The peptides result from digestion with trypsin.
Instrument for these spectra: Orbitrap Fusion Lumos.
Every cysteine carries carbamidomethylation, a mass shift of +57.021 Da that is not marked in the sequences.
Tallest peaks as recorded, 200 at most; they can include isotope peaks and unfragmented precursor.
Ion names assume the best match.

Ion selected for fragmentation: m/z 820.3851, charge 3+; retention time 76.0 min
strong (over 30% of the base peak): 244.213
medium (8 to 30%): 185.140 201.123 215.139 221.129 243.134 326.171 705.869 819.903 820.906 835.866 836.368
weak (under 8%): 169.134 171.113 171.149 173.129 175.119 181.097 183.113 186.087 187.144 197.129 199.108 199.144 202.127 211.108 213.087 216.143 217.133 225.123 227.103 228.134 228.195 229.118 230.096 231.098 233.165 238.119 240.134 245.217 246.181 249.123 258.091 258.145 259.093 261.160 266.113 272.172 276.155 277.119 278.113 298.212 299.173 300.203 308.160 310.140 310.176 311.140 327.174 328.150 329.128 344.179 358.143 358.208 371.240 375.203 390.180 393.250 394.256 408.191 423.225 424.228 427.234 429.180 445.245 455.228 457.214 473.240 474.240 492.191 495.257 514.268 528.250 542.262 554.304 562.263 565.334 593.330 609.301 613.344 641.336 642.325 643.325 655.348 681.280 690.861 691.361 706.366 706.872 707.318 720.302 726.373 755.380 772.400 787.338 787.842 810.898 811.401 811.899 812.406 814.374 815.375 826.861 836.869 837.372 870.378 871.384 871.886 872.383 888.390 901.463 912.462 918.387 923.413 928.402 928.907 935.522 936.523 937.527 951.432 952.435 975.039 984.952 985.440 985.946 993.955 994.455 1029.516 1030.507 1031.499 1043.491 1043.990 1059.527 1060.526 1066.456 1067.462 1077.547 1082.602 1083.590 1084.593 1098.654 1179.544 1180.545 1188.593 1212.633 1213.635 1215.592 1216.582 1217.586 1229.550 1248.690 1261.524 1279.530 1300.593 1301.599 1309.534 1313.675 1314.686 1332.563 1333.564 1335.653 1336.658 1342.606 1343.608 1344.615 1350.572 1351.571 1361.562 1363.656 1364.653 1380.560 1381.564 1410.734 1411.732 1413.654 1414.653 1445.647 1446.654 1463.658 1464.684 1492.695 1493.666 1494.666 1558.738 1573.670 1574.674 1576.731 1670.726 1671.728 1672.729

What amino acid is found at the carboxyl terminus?
That is lysine (K).

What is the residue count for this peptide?
21 residues long.

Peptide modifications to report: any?
None.

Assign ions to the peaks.
y3-NH3²⁺ 211.108, a2 215.139, a2 isotope 216.143, b2-H2O 225.123, b2 243.134, int(LNA) 299.173, y2 310.176, b3-H2O 326.171, b3-H2O isotope 327.174, int(APC) 329.128, b3 344.179, int(FLN) 375.203, b4-H2O 473.240, b4-H2O isotope 474.240, int(PCAY) 492.191, y4 495.257, y5 642.325, y5 isotope 643.325, int(PCAYID) 720.302, y13²⁺ 787.338, y13²⁺ isotope 787.842, y7 814.374, y7 isotope 815.375, y14-H2O²⁺ 826.861, y14²⁺ 835.866, y14²⁺ isotope 836.368, y14²⁺ 2nd isotope 836.869, y14²⁺ 3rd isotope 837.372, y15²⁺ 871.384, y15²⁺ isotope 871.886, y15²⁺ 2nd isotope 872.383, y16²⁺ 928.402, y16²⁺ isotope 928.907, y8 951.432, y8 isotope 952.435, y17²⁺ 984.952, y9 1066.456, y9 isotope 1067.462, y10 1179.544, y10 isotope 1180.545, y11 1342.606, y11 isotope 1343.608, y11 2nd isotope 1344.615, y12 1413.654, y12 isotope 1414.653, y13 1573.670, y13 isotope 1574.674, y14 1670.726, y14 isotope 1671.728, y14 2nd isotope 1672.729

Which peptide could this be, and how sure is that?
ELTFLNAPCAYIDHGDFGQYK
Assignment confidence: almost certain, 99%

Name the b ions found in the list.
b2 and b3.